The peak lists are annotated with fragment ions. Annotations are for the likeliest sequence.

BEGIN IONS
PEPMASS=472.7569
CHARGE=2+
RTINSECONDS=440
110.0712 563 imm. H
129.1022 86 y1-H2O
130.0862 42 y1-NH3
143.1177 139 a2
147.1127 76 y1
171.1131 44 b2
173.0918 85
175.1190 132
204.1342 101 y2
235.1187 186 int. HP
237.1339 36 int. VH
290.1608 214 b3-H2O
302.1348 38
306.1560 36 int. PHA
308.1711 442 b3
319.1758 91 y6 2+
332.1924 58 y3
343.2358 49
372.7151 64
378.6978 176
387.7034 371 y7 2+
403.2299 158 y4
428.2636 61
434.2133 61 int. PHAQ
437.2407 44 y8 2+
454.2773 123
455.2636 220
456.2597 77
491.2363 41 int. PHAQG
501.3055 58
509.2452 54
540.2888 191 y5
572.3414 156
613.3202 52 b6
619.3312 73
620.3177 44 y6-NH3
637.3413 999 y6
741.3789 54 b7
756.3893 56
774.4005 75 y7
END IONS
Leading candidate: AVHPHAQGK
ID confidence: 99%
Molecular formula: C41H65N15O11
Calculated monoisotopic mass: 943.4988 Da
Mass error: +0.5 ppm
Bond coverage: 8 of 8
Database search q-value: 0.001
Protein's organism: Akkermansia muciniphila
Residues whose order the peaks leave open: none

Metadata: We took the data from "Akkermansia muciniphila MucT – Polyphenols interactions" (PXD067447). The biological material was derived from Akkermansia muciniphila ATCC BAA-835. Sample details: strain: MucT (ATCC BAA-835); material: cells; medium: basal medium; treatment: vehicle control; time: 21 h. The digestion used trypsin. Data were collected with HCD fragmentation on Orbitrap Exploris 480.